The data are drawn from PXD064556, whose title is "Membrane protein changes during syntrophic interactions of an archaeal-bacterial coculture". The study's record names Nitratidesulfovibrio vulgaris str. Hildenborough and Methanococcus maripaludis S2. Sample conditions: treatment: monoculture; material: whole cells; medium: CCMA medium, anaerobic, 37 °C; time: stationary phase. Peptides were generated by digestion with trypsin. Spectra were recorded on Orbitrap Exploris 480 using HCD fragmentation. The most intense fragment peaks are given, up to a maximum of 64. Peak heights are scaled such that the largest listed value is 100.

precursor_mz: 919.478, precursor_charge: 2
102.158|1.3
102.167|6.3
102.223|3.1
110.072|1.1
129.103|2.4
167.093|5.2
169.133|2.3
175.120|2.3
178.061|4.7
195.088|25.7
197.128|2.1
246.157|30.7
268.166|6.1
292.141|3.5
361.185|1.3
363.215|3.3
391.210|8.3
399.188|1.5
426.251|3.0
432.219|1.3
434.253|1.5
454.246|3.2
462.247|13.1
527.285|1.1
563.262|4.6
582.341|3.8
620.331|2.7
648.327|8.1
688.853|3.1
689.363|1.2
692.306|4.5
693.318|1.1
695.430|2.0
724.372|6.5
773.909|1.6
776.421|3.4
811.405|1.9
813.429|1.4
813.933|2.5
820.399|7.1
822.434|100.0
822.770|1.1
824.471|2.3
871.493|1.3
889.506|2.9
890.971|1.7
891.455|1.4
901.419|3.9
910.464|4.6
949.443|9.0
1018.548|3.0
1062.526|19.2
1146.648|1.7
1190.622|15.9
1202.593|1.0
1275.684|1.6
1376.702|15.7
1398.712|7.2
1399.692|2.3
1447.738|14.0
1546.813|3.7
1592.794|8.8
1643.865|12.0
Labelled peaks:
- 175.120: y1 +R
- 246.157: y2 +A
- 361.185: y3 +D
- 432.219: y4 +A
- 563.262: y5 +M
- 692.306: y6 +E
- 820.399: y7 +K
- 949.443: y8 +E
- 1062.526: y9 +L
- 1190.622: y10 +K
- 1376.702: y11 +W
- 688.853: y11++
- 1447.738: y12 +A
- 724.372: y12++
- 1546.813: y13 +V
- 773.909: y13++
- 1643.865: y14 +P
- 822.434: y14++
- 890.971: y15++ +H
- 195.088: b2 +GH
- 292.141: b3 +P
- 391.210: b4 +V
- 462.247: b5 +A
- 648.327: b6 +W
- 776.421: b7 +K
- 889.506: b8 +L
- 1018.548: b9 +E
- 1146.648: b10 +K
- 1275.684: b11 +E
- 1592.794: b14 +MAD
- 813.429: y14-H2O++
- 871.493: b8-H2O
- 167.093: a2
- 363.215: a4
- 434.253: a5
- 620.331: a6
- 910.464: parent-H2O++
- 169.133: int. PV-CO
- 197.128: int. PV
- 268.166: int. PVA
- 454.246: int. PVAW
- 582.341: int. PVAWK
- 695.430: int. PVAWKL
- 110.072: immonium H
- 813.933: y14-H2O++ isotope
Likeliest peptide: GHPVAWKLEKEMADAR [firm, 99%]
Formula: C81H128N24O23S | Calculated monoisotopic mass: 1836.9305 Da | Share of listed intensity explained: 89% | Bond coverage: 15 of 15 | Protein match: Phosphomethylpyrimidine synthase (thiC, P61428) | Residues: 360-375 | Species: Methanococcus maripaludis | Precursor neutral mass: 1836.941 Da